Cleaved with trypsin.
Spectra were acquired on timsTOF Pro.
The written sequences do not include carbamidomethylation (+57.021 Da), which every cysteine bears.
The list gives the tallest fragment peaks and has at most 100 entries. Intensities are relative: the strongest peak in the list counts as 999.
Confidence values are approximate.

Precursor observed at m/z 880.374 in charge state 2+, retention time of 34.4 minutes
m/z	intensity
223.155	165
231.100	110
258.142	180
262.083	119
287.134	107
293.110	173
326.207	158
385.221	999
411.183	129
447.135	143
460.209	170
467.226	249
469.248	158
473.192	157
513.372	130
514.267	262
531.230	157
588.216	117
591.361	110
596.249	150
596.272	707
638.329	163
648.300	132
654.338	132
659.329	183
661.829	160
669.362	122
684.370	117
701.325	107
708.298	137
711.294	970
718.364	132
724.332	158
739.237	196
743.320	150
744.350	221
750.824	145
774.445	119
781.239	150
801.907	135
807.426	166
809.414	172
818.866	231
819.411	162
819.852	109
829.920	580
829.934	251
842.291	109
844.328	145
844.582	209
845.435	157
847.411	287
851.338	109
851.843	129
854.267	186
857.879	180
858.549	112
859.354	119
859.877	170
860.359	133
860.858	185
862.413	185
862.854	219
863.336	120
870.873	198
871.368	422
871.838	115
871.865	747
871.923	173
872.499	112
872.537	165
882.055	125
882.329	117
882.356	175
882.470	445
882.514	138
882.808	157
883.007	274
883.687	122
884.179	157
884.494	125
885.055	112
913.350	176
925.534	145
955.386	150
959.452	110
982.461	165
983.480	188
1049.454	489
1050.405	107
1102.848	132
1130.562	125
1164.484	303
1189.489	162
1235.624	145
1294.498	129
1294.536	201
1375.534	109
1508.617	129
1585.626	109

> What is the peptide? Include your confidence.
RLDEGFESDDEYER
Certainty: very strong
Could also be: -

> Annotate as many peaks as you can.
- 467.226: y3
- 596.272: y4
- 711.294: y5
- 913.350: y7
- 1375.534: y11
- 385.221: b3
- 514.267: b4
- 718.364: b6
- 847.411: b7
- 1049.454: b9
- 1164.484: b10
- 1585.626: b13
- 287.134: y2-NH3
- 701.325: b6-NH3
- 871.368: prec-H2O++
- 871.865: prec-NH3++
- 447.135: int(ESDD)

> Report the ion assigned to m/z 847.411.
m/z 847.411 corresponds to b7, i.e. the first 7 residues (RLDEGFE), charge 1+.

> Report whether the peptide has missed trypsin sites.
Total missed: 1 (after R1).

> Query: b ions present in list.
b3, b4, b6, b7, b9, b10 and b13.